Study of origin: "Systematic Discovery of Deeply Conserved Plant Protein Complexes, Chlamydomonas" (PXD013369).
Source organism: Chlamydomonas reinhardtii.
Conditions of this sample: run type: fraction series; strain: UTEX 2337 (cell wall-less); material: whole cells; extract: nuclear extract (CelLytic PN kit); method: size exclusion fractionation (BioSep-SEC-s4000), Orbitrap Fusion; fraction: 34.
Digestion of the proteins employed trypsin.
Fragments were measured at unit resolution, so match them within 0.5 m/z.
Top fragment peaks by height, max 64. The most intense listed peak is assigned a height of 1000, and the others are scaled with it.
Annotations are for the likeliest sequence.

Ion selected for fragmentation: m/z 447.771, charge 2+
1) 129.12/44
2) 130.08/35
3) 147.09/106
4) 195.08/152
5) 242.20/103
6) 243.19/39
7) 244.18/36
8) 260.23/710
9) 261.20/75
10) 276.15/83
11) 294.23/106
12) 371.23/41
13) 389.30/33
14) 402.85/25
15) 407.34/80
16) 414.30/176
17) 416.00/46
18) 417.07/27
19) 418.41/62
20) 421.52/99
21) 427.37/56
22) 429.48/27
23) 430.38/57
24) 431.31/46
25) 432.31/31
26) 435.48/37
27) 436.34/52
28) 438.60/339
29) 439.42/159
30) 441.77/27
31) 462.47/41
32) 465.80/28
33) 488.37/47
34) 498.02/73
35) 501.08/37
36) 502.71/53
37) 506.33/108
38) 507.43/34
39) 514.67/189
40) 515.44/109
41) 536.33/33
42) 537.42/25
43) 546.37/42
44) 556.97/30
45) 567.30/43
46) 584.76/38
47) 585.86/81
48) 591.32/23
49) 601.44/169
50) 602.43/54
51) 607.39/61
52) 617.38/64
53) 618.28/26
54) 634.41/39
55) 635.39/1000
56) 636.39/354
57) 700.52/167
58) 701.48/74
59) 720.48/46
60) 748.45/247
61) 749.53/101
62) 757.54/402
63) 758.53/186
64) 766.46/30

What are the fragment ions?
129.12 = y1-18; 147.09 = y1; 195.08 = b2; 242.20 = y2-18; 260.23 = y2; 276.15 = b3-18; 294.23 = b3; 371.23 = y3-18; 407.34 = b4; 438.60 = precursor-18^2; 506.33 = b5; 507.43 = b5 M+1; 601.44 = y5; 602.43 = y5 M+1; 607.39 = a6; 617.38 = b6-18; 618.28 = b6-18 M+1; 635.39 = b6; 636.39 = b6 M+1; 700.52 = y6; 701.48 = y6 M+1; 720.48 = a7; 748.45 = b7; 749.53 = b7 M+1; 757.54 = y7; 758.53 = y7 M+1

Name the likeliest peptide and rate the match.
HGVLVELK 99%

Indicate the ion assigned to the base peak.
The signal at m/z 635.39 corresponds to b6, namely the first 6 residues (HGVLVE), charge 1+.